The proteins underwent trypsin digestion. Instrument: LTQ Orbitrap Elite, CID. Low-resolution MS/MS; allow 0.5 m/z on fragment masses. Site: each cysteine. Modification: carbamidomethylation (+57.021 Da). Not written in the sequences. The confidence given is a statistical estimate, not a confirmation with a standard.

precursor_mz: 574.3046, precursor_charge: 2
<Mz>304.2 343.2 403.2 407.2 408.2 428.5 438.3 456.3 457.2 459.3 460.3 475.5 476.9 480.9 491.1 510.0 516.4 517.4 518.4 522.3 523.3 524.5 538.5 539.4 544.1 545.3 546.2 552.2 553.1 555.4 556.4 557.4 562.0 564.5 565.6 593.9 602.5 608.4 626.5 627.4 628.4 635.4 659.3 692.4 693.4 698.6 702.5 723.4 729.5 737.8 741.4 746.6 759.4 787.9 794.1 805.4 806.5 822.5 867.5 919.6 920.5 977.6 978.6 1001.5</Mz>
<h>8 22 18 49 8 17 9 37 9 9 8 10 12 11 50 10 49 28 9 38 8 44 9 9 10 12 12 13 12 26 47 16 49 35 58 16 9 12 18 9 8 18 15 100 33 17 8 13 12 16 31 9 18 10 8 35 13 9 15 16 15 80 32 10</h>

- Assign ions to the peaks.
  407.2: y3 +PYK, 522.3: y4 +D, 635.4: y5 +L, 692.4: y6 +G, 805.4: y7 +L, 403.2: y7^2+, 920.5: y8 +D, 977.6: y9 +G, 343.2: b4, 456.3: b5 +L, 626.5: b7 +GL, 741.4: b8 +D, 1001.5: b10 +PY, 438.3: b5-18, 608.4: b7-18, 723.4: b8-18, 565.6: precursor-18^2+, 408.2: y3 isotope, 457.2: b5 isotope, 523.3: y4 isotope, 627.4: b7 isotope, 693.4: y6 isotope, 806.5: y7 isotope, 978.6: y9 isotope

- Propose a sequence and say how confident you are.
  1. GIGDLGLDPYK (prob. 99%)